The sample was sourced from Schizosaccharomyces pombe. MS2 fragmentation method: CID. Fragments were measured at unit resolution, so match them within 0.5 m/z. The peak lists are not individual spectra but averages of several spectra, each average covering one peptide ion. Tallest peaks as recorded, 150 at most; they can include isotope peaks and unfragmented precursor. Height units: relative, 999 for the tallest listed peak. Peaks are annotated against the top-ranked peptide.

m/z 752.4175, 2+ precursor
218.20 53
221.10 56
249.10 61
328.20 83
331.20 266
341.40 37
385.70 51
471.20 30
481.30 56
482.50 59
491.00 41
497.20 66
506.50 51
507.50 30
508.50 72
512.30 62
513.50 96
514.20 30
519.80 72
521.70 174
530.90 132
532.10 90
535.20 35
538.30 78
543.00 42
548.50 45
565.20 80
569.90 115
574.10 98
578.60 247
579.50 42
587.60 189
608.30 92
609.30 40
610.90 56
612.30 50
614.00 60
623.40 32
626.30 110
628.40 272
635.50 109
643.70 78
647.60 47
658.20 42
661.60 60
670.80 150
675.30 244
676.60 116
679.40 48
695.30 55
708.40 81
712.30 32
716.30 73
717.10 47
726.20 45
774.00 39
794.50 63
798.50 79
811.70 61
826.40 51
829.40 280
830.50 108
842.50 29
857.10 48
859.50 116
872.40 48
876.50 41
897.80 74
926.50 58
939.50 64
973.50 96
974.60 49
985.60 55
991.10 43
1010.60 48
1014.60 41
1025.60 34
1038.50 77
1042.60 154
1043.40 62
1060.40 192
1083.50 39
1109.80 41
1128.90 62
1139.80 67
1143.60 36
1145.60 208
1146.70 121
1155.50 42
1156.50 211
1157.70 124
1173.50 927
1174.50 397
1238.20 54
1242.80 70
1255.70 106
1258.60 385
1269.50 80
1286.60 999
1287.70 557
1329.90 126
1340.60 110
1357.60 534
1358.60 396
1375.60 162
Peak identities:
218.20,y2 +AK
331.20,y3 +I
829.40,y8
1255.70,y12
628.40,y12 2+
249.10,b2 +TF
675.30,b6
859.50,b8 +PS
973.50,b9 +N
1060.40,b10 +S
530.90,b10 2+
1173.50,b11 +I
1286.60,b12 +I
1357.60,b13 +A
514.20,y5-NH3
569.90,y11-H2O 2+
658.20,b6-NH3
1155.50,b11-H2O
1269.50,b12-NH3
1340.60,b13-NH3
221.10,a2
1258.60,a12
1156.50,y11 or b11-NH3
830.50,y8 isotope
974.60,b9 isotope
1174.50,b11 isotope
1287.70,b12 isotope
1358.60,b13 isotope
Top candidate: TFVGNRPSNSIIAK - 0.99
Modified residues: none
Calculated monoisotopic mass: 1502.8205 Da
Protein match: Glucose-6-phosphate isomerase (pgi1, P78917)
Position in protein: 464-477
Species: Schizosaccharomyces pombe